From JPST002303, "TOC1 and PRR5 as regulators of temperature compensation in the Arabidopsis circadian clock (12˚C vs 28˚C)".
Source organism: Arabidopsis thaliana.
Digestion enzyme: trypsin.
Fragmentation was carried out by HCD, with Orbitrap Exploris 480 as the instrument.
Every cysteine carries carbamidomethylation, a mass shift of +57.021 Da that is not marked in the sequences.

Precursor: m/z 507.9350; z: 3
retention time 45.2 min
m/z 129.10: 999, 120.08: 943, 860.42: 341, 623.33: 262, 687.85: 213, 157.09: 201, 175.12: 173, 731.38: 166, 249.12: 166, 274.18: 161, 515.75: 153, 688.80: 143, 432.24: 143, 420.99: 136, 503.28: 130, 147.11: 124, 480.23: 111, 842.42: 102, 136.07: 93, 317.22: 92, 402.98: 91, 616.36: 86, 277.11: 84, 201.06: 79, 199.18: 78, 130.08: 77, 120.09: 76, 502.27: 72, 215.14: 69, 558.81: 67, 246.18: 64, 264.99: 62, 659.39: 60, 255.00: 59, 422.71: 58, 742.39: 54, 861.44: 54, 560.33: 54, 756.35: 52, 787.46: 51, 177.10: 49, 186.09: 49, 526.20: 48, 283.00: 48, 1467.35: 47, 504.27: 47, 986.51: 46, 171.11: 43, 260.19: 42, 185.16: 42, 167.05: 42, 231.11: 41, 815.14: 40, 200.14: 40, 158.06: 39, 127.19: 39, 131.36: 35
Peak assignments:
ion	m/z
imm. F	120.08
y1	175.12
a2	249.12
y2	274.18
b2	277.11
y8^2	502.27
y4	504.27
y9^2	558.81
y10^2	623.33
y11^2	687.85
y8-NH3	986.51
Interpretation: FEEITIRETEVR (confident, 99%)
Precursor mass error: -0.2 ppm
Matched intensity: 32%
Bond coverage: 7 of 11
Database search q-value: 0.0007
Likely co-fragmented peptide: GVEDLADAVK, 2+, precursor 508.77. Ions: y1 147.11, b2 157.09, y2 246.18, y3 317.22, y4 432.24, y5 503.28, y6 616.36, y7 731.38, y8 860.42